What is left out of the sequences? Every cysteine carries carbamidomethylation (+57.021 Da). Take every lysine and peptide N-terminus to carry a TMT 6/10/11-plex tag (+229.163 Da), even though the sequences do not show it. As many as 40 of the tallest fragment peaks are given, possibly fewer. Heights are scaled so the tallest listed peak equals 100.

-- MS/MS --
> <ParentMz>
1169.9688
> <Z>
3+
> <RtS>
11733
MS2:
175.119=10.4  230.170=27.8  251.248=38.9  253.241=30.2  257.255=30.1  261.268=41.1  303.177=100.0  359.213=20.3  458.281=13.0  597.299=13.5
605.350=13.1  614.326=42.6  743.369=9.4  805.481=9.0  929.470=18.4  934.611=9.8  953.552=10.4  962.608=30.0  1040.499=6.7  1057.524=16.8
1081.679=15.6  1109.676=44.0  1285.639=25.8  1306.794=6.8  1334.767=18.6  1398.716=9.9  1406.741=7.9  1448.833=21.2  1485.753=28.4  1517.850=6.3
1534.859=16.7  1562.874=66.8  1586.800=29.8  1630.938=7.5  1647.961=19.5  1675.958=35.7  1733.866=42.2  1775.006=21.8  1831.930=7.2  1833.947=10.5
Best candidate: EVFKFPQNNLVFTSIDIQSVEPVDQR
Confidence: confident
Modifications: only the fixed ones
Theoretical neutral mass: 3506.8815 Da
Explained intensity: 72%
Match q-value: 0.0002
Protein: Major vault protein (MGAL_10B062589, A0A8B6C847)
Protein's organism: Mytilus galloprovincialis
Explained peaks: 175.12 y1; 303.18 y2; 614.33 y5; 743.37 y6; 929.47 y8; 1057.52 y9; 1285.64 y11; 1398.72 y12; 1485.75 y13; 1586.80 y14; 1733.87 y15; 359.21 b1; 458.28 b2; 605.35 b3; 962.61 b4; 1109.68 b5; 1448.83 b8; 1562.87 b9; 1675.96 b10; 597.30 y5-NH3; 1040.50 y9-NH3; 934.61 a4; 1081.68 a5; 1647.96 a10; 230.17 tag ion

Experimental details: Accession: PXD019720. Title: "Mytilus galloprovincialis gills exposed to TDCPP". Species sampled: Mytilus galloprovincialis. Recorded for this sample: run type: fraction series; material: gills; mixed conditions: control, solvent control (acetone) and TDCPP 10 µg/L at 7 and 28 days; extract: high pH reversed-phase peptide fraction; fraction: fraction 7. Digestion: trypsin. Recorded on LTQ Orbitrap Elite.